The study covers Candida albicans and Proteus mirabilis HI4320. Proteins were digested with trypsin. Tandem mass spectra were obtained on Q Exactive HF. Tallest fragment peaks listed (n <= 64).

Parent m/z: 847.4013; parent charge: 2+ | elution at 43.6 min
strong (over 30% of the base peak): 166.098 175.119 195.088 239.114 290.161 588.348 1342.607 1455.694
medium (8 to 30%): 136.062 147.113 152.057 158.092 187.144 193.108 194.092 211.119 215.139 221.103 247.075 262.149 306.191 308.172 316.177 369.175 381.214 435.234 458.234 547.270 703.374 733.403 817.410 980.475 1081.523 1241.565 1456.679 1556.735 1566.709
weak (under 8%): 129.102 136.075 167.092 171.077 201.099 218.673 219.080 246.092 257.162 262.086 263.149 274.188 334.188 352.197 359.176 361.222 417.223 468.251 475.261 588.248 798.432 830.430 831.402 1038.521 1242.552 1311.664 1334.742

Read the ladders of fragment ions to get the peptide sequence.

Precursor m/z 847.4013, charge 2+, neutral mass 1692.788 Da.

y ions: C-terminus first, starting mass water plus a proton (19.018):
y1 175.119: +156.101 = R
y2 274.188: +99.069 = V
y3 361.222: +87.034 = S
y4 475.261: +114.039 = N
y5 588.348: +113.087 = L/I
y6 703.374: +115.026 = D
y7 817.410: +114.036 = N
y8 980.475: +163.065 = Y
y9 1081.523: +101.048 = T
y10 1241.565: +160.042 = C(+57.02)
y11 1342.607: +101.042 = T
y12 1455.694: +113.087 = L/I
y13 1556.735: +101.041 = T
Whole peptide (MH+) minus the last y ion: 137.06 = H

In the b series, reading runs from the N-terminus and begins at a proton (1.007):
b2 239.114: +238.107 = tentatively H + T, order unknown
b3 352.197: +113.083 = L/I

The spectrum matches HTLTC(cam)TYNDLNSVR, whose calculated mass is 1692.789 Da. Caveat: nothing in these steps tells L from I.

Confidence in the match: 0.99
Identified fragments: 136.075 imm. Y, 158.092 y1-17, 175.119 y1, 187.144 int(TL-28), 211.119 a2, 215.139 int(TL), 221.103 b2-18, 239.114 b2, 257.162 y2-17, 262.086 int(TC(cam)), 274.188 y2, 334.188 b3-18, 352.197 b3, 361.222 y3, 435.234 b4-18, 458.234 y4-17, 475.261 y4, 588.348 y5, 703.374 y6, 817.410 y7, 980.475 y8, 1081.523 y9, 1241.565 y10, 1342.607 y11, 1455.694 y12, 1556.735 y13